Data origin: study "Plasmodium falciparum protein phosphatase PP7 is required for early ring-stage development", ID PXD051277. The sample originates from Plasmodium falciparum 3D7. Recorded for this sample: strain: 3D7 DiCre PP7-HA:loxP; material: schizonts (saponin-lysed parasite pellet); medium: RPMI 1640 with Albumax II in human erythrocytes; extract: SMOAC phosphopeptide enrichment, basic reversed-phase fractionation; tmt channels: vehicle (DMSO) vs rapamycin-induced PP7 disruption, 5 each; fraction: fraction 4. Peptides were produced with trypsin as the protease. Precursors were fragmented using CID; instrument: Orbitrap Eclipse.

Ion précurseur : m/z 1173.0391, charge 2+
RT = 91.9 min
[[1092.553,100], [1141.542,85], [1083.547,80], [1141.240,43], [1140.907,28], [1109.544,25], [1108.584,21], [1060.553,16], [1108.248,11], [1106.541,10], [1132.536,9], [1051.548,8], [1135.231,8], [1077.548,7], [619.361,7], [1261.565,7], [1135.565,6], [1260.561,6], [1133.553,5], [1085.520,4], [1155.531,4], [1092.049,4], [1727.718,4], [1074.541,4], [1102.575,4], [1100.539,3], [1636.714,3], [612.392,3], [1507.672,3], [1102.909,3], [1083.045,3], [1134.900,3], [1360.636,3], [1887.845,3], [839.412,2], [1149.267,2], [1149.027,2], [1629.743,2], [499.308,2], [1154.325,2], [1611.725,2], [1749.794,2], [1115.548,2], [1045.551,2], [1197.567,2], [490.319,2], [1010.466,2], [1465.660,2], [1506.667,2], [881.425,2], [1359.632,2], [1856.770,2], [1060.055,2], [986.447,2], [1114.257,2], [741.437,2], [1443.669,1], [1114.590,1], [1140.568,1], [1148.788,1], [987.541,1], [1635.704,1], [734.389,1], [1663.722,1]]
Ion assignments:
m/z 490.319: y2
m/z 619.361: y3
m/z 734.389: y4
m/z 881.425: y5
m/z 1010.466: y6
m/z 1260.561: y8
m/z 1359.632: y9
m/z 1506.667: y10
m/z 1635.704: y11
m/z 839.412: b5
m/z 986.447: b6
m/z 1085.520: b7
m/z 499.308: b3-H3PO4
m/z 612.392: b4-H3PO4
m/z 741.437: b5-H3PO4
m/z 987.541: b7-H3PO4
m/z 1261.565: y8 M+1
Sequences that fit:
1. [TMT6plex]-ISS[Phospho]IEM[Oxidation]VSYEM[Oxidation]DENK[TMT6plex], 0.45
2. [TMT6plex]-IS[Phospho]SIEM[Oxidation]VSYEM[Oxidation]DENK[TMT6plex], 0.45
Organism: Plasmodium falciparum